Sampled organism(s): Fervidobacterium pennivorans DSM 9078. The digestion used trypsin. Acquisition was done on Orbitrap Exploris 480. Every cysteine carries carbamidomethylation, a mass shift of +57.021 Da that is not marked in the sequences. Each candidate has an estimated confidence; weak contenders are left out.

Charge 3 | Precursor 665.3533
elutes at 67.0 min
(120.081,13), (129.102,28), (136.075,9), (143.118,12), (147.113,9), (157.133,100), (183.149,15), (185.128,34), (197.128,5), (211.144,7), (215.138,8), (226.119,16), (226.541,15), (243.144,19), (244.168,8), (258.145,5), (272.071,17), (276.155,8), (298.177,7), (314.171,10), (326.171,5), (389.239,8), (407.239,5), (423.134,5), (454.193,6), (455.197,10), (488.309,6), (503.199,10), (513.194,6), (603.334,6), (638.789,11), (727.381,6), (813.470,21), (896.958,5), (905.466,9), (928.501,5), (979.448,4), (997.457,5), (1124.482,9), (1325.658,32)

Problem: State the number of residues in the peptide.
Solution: 18 residues long.

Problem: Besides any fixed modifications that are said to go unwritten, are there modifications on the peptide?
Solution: None.

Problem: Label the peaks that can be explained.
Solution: y1-H2O = 129.102, y1 = 147.113, a2 = 157.133, int PI-CO = 183.149, b2 = 185.128, int PI = 211.144, int NK = 243.144, y2-H2O = 258.145, y2 = 276.155, b3 = 314.171, int DPI = 326.171, y3 = 389.239, y7++ = 407.239, y4 = 488.309, int PNADD = 513.194, y5 = 603.334, y13++ = 727.381, y7 = 813.470, y16-NH3++ = 896.958, y16++ = 905.466, y8 = 928.501, y12 = 1325.658

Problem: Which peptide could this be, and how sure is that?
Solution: AIEINKPNADDPIDVLEK (prob. 99%)

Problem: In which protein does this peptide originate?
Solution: Nicotinate-nucleotide--dimethylbenzimidazole phosphoribosyltransferase (cobT, H9UE14), residues 214 to 231.

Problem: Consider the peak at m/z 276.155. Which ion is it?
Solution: The identity of the m/z 276.155 peak is y2: the last 2 residues (EK), charge 1+.

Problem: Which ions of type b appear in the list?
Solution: b2 and b3.